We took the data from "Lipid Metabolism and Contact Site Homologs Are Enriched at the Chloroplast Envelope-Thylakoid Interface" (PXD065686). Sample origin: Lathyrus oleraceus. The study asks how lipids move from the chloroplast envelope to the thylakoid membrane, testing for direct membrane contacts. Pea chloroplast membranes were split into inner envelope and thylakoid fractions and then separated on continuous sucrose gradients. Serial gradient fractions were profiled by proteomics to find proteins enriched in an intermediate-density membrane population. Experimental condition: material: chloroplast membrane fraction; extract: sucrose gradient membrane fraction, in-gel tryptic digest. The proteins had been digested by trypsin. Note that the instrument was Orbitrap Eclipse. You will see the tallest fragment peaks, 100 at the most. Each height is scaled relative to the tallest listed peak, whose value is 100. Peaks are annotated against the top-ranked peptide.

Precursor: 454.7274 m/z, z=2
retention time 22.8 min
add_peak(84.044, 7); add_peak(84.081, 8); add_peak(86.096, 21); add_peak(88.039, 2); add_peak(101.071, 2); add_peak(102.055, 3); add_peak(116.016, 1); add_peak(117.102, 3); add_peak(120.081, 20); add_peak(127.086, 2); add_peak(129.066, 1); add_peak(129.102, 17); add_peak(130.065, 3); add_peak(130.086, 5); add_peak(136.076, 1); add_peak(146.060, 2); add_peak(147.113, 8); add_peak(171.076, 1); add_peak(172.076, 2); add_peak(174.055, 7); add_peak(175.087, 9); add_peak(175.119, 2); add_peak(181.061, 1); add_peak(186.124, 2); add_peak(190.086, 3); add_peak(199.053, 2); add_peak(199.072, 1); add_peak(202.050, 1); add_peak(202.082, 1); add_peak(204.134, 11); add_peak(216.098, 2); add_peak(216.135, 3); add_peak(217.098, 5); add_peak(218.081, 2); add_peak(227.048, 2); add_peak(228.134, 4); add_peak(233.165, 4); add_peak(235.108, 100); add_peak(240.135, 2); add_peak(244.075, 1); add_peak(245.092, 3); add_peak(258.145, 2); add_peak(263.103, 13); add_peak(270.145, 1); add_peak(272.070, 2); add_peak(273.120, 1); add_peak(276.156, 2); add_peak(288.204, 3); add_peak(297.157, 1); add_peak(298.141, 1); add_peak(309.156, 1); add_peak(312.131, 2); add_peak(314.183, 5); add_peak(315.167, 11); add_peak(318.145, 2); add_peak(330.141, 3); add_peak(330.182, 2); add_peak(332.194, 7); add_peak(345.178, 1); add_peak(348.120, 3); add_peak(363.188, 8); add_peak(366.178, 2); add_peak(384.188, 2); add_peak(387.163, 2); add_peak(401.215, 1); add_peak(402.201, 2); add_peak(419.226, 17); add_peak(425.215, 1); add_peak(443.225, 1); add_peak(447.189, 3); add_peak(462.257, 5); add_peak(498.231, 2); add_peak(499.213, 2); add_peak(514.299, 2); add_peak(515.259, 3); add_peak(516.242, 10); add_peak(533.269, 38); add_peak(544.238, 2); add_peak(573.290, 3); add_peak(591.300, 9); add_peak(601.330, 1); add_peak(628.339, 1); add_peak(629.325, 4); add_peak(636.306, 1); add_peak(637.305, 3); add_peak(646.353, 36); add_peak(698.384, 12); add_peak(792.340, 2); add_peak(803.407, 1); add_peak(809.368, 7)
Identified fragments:
m/z 147.113: y1
m/z 204.134: y2
m/z 332.194: y3
m/z 419.226: y4
m/z 533.269: y5
m/z 646.353: y6
m/z 263.103: b2
m/z 129.102: y1-H2O
m/z 130.086: y1-NH3
m/z 186.124: y2-H2O
m/z 314.183: y3-H2O
m/z 315.167: y3-NH3
m/z 401.215: y4-H2O
m/z 402.201: y4-NH3
m/z 515.259: y5-H2O
m/z 516.242: y5-NH3
m/z 628.339: y6-H2O
m/z 629.325: y6-NH3
m/z 245.092: b2-H2O
m/z 88.039: a1
m/z 235.108: a2
m/z 202.082: int. NS
m/z 216.098: int. SQ
m/z 228.134: int. IN
m/z 273.120: int. SQG
m/z 312.131: int. NSQ-H2O
m/z 330.141: int. NSQ
m/z 387.163: int. NSQG
m/z 443.225: int. INSQ
m/z 84.044: imm(Q-NH3)
m/z 84.081: imm(K-NH3)
m/z 86.096: imm(L/I)
m/z 101.071: imm(Q)
m/z 120.081: imm(F)
Ranking:
#1 DFINSQGK: 99%
Chemical formula: C39H61N11O14 | Monoisotopic mass: 907.4399 Da | Error: +0.3 ppm | Explained intensity: 70% | Bonds covered: 6 of 7 | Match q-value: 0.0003 | Order taken from the database: D1-F2